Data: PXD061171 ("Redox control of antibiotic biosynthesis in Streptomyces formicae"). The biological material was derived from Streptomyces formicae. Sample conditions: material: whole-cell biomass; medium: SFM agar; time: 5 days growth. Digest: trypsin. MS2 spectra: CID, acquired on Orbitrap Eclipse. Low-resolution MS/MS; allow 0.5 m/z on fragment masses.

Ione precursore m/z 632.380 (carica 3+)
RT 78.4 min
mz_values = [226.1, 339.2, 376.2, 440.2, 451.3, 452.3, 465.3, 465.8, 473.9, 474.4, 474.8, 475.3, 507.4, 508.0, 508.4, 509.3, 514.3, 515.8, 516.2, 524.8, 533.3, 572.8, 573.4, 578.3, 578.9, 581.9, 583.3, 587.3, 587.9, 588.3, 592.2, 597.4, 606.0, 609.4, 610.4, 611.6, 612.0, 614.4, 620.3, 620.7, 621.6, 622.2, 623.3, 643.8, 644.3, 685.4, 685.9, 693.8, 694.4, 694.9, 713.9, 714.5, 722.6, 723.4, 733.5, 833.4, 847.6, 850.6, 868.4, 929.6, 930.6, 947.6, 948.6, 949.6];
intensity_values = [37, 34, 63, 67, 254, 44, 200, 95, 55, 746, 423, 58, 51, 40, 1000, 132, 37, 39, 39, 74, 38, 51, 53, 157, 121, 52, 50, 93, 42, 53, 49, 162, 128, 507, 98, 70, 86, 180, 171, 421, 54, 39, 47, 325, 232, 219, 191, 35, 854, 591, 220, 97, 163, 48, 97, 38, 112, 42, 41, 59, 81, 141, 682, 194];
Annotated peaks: [(451.3, "y1"), (508.4, "y2"), (609.4, "y3"), (722.6, "y4"), (850.6, "y5"), (947.6, "y6"), (474.4, "y6++"), (524.8, "y7++"), (581.9, "y8++"), (376.2, "b1"), (620.3, "b3"), (733.5, "b4"), (847.6, "b5"), (948.6, "b6"), (587.3, "b8++"), (643.8, "b9++"), (694.4, "b10++"), (929.6, "y6-H2O"), (465.3, "y6-H2O++"), (514.3, "b7-H2O++"), (578.3, "b8-H2O++"), (685.4, "b10-H2O++"), (713.9, "b11-H2O++"), (930.6, "b6-H2O or y6-NH3"), (452.3, "y1 M+1"), (509.3, "y2 M+1"), (610.4, "y3 M+1"), (723.4, "y4 M+1"), (949.6, "b6 M+1")]
Shortlist:
1) (tmtpro)-APFLNTPQLTGK(tmtpro) [0.99]
PTMs: a TMTpro tag on the N-terminus and a TMTpro tag on K12 | Chemical formula: C75[13C]14H145N17[15N]4O23 | Calculated monoisotopic mass: 1894.1173 Da | Cleavages seen: 10 of 11 | Order taken from the database: P2-F3